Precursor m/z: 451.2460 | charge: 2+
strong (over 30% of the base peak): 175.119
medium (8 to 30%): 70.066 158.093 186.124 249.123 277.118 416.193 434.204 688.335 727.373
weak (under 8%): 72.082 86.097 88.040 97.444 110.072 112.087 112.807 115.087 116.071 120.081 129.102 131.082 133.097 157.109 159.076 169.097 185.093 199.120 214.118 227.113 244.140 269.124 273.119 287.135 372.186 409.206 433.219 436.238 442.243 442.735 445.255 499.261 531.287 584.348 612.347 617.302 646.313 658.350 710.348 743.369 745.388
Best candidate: RSPASIDR
Reliability: 99%
Could also be: none close
Mods: none
Molecular formula: C36H64N14O13
Matched intensity: 58%
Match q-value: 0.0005
From protein: Signal-induced proliferation-associated 1-like protein 1 (Sipa1l1, Q8C0T5)
Species: Mus musculus
Precursor neutral mass: 900.477 Da
What each peak is: y1 at 175.12; imm P at 70.07; b7 at 727.37; y1-NH3 at 158.09; imm R-NH3 at 112.09; y7 at 745.39; y6 at 658.35; internal AS-CO at 131.08; parent-NH3^2 at 442.74; y1-H2O at 157.11; imm L/I at 86.10; b5 at 499.26; internal AS at 159.08; internal PA at 169.10; parent-H2O^2 at 442.24; imm D at 88.04; b2 at 244.14; internal SP at 185.09; b6 at 612.35; a6 at 584.35; b2-NH3 at 227.11; y2-NH3 at 273.12; b7-NH3 at 710.35

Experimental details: This sample is of Mus musculus origin. Sample conditions: material: whole brain lysate immunoprecipitate; treatment: control IgG IP; extract: gel plug in-gel tryptic digest. Proteins were subjected to digestion with trypsin. The spectra come from Q Exactive Plus, and fragmentation was by HCD.